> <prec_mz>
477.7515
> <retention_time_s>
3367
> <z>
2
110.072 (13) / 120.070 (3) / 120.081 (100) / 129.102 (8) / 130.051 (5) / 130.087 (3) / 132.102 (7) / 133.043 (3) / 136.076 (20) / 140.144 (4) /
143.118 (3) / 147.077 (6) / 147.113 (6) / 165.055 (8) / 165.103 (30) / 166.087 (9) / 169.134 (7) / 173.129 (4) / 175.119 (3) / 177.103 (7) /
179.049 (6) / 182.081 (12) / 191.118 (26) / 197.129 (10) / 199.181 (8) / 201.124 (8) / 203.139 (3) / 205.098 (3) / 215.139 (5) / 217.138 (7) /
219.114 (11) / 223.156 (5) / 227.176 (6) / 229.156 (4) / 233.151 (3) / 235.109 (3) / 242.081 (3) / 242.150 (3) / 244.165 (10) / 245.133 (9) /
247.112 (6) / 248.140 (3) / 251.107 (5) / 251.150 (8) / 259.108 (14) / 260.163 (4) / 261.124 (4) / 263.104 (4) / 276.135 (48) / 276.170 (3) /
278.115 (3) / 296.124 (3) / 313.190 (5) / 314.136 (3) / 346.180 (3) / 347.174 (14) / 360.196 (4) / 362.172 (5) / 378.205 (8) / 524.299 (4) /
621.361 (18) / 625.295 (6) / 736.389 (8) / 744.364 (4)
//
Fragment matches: y(1) +K at 147.11, y(5) at 621.36, y(6) +D at 736.39, b(2) +AF at 219.11, y(1)-H2O at 129.10, y(1)-NH3 at 130.09, a(2) at 191.12, internal DPT-H2O at 296.12, internal DPT at 314.14, internal PTY at 362.17, internal TYI at 378.21, imm. F at 120.08, imm. Y at 136.08
Ranked matches:
- AFDPTYIK 90%
Mods: none | Calculated mass: 953.4858 Da | Mass error: +2.7 ppm | Share of listed intensity explained: 38% | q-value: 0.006 | Species: Danio rerio | Measured neutral mass: 953.488 Da

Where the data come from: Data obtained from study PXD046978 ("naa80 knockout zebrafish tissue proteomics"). Source organism: Danio rerio. Zebrafish carrying CRISPR knockout alleles of naa80, the actin N-terminal acetyltransferase, were used to test whether Naa80 acetylates actins in vivo. Skeletal muscle, heart and gut from wild-type, heterozygous and homozygous (two allele) adult fish were analysed by shotgun proteomics to read actin N-terminal acetylation status. Recorded for this sample: material: gut; genotype: wild type. The proteins underwent trypsin digestion. The spectra come from Orbitrap Exploris 480, and fragmentation was by HCD.